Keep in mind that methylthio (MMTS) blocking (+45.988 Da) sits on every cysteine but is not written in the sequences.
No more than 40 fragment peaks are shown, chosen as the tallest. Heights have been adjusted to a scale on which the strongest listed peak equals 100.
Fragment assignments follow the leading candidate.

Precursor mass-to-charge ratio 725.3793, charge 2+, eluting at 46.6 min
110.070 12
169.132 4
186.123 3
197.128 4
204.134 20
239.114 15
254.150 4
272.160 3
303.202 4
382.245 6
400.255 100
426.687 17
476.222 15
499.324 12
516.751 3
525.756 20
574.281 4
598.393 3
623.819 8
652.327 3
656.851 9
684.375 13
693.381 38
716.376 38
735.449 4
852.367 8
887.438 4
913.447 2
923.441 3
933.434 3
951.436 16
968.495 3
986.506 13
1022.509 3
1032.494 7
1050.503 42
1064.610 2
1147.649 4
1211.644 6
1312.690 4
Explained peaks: y2 (204.134), y3 (303.202), y4 (400.255), y5 (499.324), y6 (598.393), y7 (735.449), y10 (1064.610), y11 (1211.644), y12 (1312.690), y12++ (656.851), b2 (239.114), b7 (852.367), b7++ (426.687), b8 (951.436), b8++ (476.222), b9 (1050.503), b9++ (525.756), b10++ (574.281), b11++ (623.819), b12++ (652.327), y2-H2O (186.123), y4-H2O (382.245), y11-CH4SO (1147.649), b8-CH4SO (887.438), b8-H2O (933.434), b9-CH4SO (986.506), b9-H2O (1032.494), b9-H2O++ (516.751), a8 (923.441), a9 (1022.509), precursor-CH4SO++ (693.381), precursor-H2O++ (716.376), int(VP-CO) (169.132), int(VP) (197.128), int(PVG) (254.150), imm H (110.070)
Possible sequences:
- HTM(+15.99)ESLHVVPVGK (75%)

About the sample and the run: The sample derives from Heligmosomoides polygyrus bakeri. The peptides come from proteins digested with trypsin. MS used: LTQ Orbitrap Elite.